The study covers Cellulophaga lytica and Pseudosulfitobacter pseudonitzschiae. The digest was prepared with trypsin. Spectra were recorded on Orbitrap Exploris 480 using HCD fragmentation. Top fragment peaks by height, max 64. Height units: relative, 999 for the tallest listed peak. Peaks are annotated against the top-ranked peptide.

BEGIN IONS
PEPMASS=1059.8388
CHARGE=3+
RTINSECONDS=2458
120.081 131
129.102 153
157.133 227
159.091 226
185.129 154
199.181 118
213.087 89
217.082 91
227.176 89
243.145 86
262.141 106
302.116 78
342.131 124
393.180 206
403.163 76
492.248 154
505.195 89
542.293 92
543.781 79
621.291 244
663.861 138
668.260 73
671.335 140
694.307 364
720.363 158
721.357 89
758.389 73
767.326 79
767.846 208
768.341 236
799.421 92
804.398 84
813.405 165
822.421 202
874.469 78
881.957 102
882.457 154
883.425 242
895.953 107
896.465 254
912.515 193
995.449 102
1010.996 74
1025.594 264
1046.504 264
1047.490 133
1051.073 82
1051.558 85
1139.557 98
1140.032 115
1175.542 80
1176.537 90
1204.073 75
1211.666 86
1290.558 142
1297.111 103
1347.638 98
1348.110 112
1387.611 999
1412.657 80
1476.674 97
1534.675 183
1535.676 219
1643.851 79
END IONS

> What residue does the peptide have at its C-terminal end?
It is lysine (K).

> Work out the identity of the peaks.
120.081 F immonium, 129.102 y1-H2O, 157.133 a2, 159.091 W immonium, 185.129 b2, 199.181 internal-LI-CO, 213.087 internal-PD, 217.082 internal-DT, 227.176 internal-LI, 243.145 internal-NK, 262.141 y2, 302.116 internal-WD, 342.131 internal-PDE, 393.180 y3, 403.163 internal-WDT, 492.248 y4, 505.195 internal-PDEY, 542.293 b5, 621.291 y5, 663.861 b11²⁺, 668.260 internal-PDEYY, 671.335 b6, 694.307 y11²⁺, 720.363 y6, 767.326 internal-PDEYYV, 767.846 y12²⁺, 768.341 y12²⁺ 13C, 799.421 b7, 813.405 b14-H2O²⁺, 822.421 b14²⁺, 883.425 y7, 895.953 b15²⁺, 912.515 b8, 1025.594 b9, 1046.504 y8, 1175.542 y9, 1176.537 y9 13C, 1211.666 b10, 1290.558 y10, 1387.611 y11, 1534.675 y12, 1535.676 y12 13C, 1643.851 b14

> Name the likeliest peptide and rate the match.
ALNKDEKLIWDTSEFPDEYYVEVMDK
Match confidence: 0.99
Runners-up: none found

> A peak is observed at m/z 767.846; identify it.
The peak at m/z 767.846 is y12²⁺: the last 12 residues (FPDEYYVEVMDK), charge 2+.

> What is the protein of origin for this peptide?
Gliding motility-associated lipoprotein GldK (Celly_0759, F0RCB4, Cellulophaga lytica), residues 150 to 175.

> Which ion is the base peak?
mz=1387.611; ion=y11; description=the last 11 residues (PDEYYVEVMDK), charge 1+

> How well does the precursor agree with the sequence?
Calc. m/z 1059.8373, error +1.4 ppm.